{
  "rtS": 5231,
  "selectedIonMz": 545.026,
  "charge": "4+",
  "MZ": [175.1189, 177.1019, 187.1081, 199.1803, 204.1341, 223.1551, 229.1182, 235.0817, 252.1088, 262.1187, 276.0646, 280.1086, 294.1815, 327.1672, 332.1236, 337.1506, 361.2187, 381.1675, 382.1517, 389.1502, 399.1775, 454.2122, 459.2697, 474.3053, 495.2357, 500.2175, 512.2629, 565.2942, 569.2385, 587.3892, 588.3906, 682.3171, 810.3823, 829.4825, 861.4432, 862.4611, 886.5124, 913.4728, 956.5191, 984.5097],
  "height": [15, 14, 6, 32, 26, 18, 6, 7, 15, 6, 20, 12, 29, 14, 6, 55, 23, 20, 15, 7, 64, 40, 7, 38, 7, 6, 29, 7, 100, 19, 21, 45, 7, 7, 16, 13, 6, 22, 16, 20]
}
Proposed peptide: FNHIITDRLQEGAIDC(cam)FK
ID confidence: 90%
Modified residues: carbamidomethylation on C16; Calculated mass: 2176.0735 Da; Bond coverage: 8 of 17; From protein: 6,7-dimethyl-8-ribityllumazine synthase (ribH, A0A6F8EW73); Taxon: Helicobacter pylori; Neutral mass: 2176.075 Da; Residues the ladder does not order: F1-N2, I5-E11, G12-A13, F17-K18
Ion assignments: 294.1815 -> y_2, 454.2122 -> y_3, 569.2385 -> y_4, 682.3171 -> y_5, 810.3823 -> y_7, 262.1187 -> b_2, 399.1775 -> b_3, 512.2629 -> b_4, 381.1675 -> b_3-H2O, 382.1517 -> b_3-NH3, 495.2357 -> b_4-NH3, 229.1182 -> internal ID, 252.1088 -> internal NH, 276.0646 -> internal DC(cam), 389.1502 -> internal IDC(cam)

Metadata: Experimental condition: organism: Helicobacter pylori. Peptides were produced with trypsin as the protease.